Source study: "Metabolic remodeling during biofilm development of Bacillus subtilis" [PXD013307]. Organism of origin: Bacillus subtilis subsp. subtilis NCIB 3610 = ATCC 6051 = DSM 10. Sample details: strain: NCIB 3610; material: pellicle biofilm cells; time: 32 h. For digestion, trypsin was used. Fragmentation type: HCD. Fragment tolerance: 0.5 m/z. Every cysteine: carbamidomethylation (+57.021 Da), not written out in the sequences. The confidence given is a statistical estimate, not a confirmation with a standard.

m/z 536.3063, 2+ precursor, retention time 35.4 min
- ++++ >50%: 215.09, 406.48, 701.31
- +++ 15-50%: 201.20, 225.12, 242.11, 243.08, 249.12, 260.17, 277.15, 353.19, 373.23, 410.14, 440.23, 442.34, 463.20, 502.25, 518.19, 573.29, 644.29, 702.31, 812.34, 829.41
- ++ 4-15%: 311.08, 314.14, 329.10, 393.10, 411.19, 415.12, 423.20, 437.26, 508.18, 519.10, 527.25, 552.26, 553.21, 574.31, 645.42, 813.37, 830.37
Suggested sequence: ELQGAAELIK
Conf.: 99%
Calculated monoisotopic mass: 1070.5972 Da
Error: +0.8 ppm
Share of listed intensity explained: 62%
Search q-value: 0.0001
From protein: 3D-(3,5/4)-trihydroxycyclohexane-1,2-dione hydrolase (iolD, P42415)
Protein positions: 219-228
Observed mass: 1070.598 Da
Residues the ladder does not order: E1-L2, I9-K10
Explained peaks: 260.17 is y2; 373.23 is y3; 502.25 is y4; 573.29 is y5; 644.29 is y6; 701.31 is y7; 829.41 is y8; 243.08 is b2; 812.34 is b8; 242.11 is y2-H2O; 225.12 is b2-H2O; 353.19 is b3-H2O; 410.14 is b4-H2O; 552.26 is b6-H2O; 553.21 is b6-NH3; 215.09 is a2; 527.25 is parent-H2O++; 574.31 is y5 13C; 702.31 is y7 13C; 813.37 is b8 13C; 830.37 is y8 13C